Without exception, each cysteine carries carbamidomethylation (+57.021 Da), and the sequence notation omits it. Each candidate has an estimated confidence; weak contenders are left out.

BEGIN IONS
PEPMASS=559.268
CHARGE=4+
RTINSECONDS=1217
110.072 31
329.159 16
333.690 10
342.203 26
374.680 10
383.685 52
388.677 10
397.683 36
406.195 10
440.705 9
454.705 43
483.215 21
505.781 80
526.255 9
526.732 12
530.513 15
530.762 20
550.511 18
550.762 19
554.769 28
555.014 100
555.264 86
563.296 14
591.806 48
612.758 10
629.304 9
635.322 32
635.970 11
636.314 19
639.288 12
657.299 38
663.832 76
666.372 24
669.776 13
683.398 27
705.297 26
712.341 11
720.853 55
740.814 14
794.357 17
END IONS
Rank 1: DGRPGSSHNGSGDGGAAAPSARPR
Match confidence: secure, 99%
Formula: C87H140N36O34
Monoisotopic mass: 2233.0333 Da
Backbone bonds with an ion: 13 of 23
From protein: Chondroitin sulfate synthase 3 (CHSY3, Q70JA7)
Protein positions: 147-170
Taxon: Homo sapiens
Labelled peaks: 110.072: imm. H, 329.159: b3, 333.690: y6-NH3++, 342.203: y6++, 388.677: b8-H2O++, 397.683: b8++, 454.705: b9++, 483.215: b10++, 505.781: y11++, 526.732: b11++, 530.513: y23++++, 530.762: y23++++ iso1, 554.769: precursor-H2O++++, 555.014: precursor-NH3++++, 555.264: precursor-NH3++++ iso1, 563.296: y12++, 591.806: y13++, 612.758: b13++, 629.304: a7, 635.322: y14++, 635.970: y21+++, 639.288: b7-H2O, 657.299: b7, 663.832: y15++, 666.372: y6-NH3, 669.776: b15++, 683.398: y6, 705.297: b16++, 712.341: y16-NH3++, 720.853: y16++, 740.814: b17++, 794.357: b8

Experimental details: The sample is from Homo sapiens. Cleaved with trypsin. The method of fragmentation was HCD.